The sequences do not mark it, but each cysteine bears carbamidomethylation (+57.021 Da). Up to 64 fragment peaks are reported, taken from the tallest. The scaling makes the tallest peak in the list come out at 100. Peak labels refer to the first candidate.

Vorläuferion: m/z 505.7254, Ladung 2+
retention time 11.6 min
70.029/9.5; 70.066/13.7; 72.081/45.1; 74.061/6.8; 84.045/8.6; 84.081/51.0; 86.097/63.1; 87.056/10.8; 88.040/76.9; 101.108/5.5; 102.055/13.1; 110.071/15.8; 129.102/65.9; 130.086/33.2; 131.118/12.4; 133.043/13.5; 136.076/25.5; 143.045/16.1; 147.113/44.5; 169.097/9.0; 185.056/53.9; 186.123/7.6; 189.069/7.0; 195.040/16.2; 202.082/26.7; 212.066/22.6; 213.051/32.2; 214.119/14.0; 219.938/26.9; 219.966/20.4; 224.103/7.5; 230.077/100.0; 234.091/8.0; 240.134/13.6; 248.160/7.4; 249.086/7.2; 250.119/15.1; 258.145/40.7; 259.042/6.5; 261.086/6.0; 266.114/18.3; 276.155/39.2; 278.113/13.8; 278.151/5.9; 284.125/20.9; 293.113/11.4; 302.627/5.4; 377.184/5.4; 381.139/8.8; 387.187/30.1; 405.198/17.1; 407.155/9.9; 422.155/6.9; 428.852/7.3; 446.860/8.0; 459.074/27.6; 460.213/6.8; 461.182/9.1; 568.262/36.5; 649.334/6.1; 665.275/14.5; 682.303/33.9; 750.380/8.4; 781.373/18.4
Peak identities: b2 230.077, a1 88.040, y1-H2O 129.102, imm. K-NH3 84.081, imm. V 72.081, y1 147.113, y2-H2O 258.145, y2 276.155, y4 568.262, y5 682.303, y1-NH3 130.086, b2-NH3 213.051, y3-H2O 387.187, a2 202.082, imm. Y 136.076, b2-H2O 212.066, y6 781.373, y3 405.198, internal NY-CO 250.119, y5-NH3 665.275, internal NV 214.119, internal NY 278.113, imm. E 102.055, internal YE 293.113, imm. N 87.056, internal NYE 407.155, imm. E-H2O 84.045, internal NV-CO 186.123, internal YEE 422.155, imm. K 101.108, internal VNY 377.184
Peptide: DNVNYEEK
ID confidence: 99%
Could also be: nothing close
PTMs: none | Formula: C42H63N11O18 | Monoisotopic mass: 1009.4353 Da | Share of listed intensity explained: 65% | Bonds covered: 6 of 7 | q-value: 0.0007 | Protein match: Tetratricopeptide repeat protein, putative (PF3D7_1241900, Q8I510) | Position in protein: 334-341 | Protein's organism: Plasmodium falciparum | Stretches of unproven order: D1-N2

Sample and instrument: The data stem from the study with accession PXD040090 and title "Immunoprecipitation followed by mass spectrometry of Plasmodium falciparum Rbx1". Sample source (organism): Plasmodium falciparum 3D7. Interaction partners of the Plasmodium falciparum RING-box protein Rbx1 were identified by Myc-Trap immunoprecipitation from parasites episomally expressing myc-tagged PfRbx1. Wild type D10 parasites processed the same way served as the control, with three experiments each. Conditions of this sample: genotype: episomal PfRbx1-myc expression; treatment: Myc-Trap immunoprecipitation; extract: anti-Myc immunoprecipitate eluate. The proteins were cleaved with trypsin. The fragmentation method was HCD, and the measurements were made on Q Exactive HF.